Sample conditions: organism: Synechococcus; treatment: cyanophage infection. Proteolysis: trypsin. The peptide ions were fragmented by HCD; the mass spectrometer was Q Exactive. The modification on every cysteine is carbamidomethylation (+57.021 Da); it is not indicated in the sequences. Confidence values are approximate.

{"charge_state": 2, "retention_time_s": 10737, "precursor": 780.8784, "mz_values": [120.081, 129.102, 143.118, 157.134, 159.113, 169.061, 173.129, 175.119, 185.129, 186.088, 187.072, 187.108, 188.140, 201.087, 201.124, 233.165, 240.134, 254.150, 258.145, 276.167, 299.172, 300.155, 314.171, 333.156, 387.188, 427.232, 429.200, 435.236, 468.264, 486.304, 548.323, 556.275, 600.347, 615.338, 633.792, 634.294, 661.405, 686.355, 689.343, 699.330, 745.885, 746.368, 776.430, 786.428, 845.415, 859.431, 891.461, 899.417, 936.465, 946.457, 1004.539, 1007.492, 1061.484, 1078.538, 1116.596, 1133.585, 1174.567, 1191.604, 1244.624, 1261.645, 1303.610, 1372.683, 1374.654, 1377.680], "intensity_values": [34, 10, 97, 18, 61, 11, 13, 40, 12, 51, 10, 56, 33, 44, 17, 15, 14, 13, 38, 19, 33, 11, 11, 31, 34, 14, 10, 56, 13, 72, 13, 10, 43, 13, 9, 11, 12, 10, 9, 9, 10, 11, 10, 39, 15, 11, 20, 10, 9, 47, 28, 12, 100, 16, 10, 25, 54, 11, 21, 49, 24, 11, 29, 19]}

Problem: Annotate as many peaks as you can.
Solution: y1 175.119, y2 276.167, y4 486.304, y5 600.347, y6 786.428, y7 946.457, y8 1061.484, y9 1174.567, y10 1303.610, y11 1374.654, b2 187.108, b3 258.145, b4 387.188, b3-H2O 240.134, a2 159.113, int(AE) 201.087, int(VAE) 300.155, int(AEL) 314.171, int(AELD) 429.200

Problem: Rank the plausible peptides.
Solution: SVAELDCWNPLTR
Conf.: 99%
Lower-ranked matches: -